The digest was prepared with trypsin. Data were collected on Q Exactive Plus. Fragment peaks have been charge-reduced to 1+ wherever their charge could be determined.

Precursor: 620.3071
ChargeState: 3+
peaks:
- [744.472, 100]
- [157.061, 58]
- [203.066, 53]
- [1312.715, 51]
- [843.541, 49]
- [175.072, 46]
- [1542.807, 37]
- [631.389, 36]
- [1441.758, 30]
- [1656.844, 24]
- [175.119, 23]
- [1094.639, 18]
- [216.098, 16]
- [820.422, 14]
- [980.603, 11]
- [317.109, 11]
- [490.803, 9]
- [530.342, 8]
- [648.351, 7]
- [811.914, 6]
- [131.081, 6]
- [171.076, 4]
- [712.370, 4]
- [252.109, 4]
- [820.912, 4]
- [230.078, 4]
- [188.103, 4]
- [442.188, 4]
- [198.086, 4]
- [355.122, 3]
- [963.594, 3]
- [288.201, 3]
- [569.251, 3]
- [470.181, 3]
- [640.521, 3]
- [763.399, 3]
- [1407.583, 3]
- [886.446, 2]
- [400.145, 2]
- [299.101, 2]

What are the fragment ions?
y1 at 175.119, y2 at 288.201, y4 at 530.342, y5 at 631.389, y6 at 744.472, y7 at 843.541, y8 at 980.603, y8^2 at 490.803, y9 at 1094.639, y11 at 1312.715, y12 at 1441.758, y13 at 1542.807, y14 at 1656.844, y15^2 at 886.446, b2 at 203.066, b3 at 317.109, y11-NH3^2 at 648.351, y12-H2O^2 at 712.370, y13-NH3^2 at 763.399, y14-NH3^2 at 820.422, b3-H2O at 299.101, b4-H2O at 400.145, a2 at 175.072, int. NT-CO at 188.103, int. NT-H2O at 198.086, int. NT at 216.098, int. DN at 230.078, int. NH at 252.109, int. SMNH at 470.181

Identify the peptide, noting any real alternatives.
SDNTESMNHVITNKIR, confident

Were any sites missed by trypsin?
n = 1; after K14.

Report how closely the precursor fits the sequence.
The deviation from the calculated m/z of 620.3074 is -0.5 ppm.

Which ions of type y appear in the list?
y1, y2, y4, y5, y6, y7, y8, y9, y11, y12, y13, y14 and y15.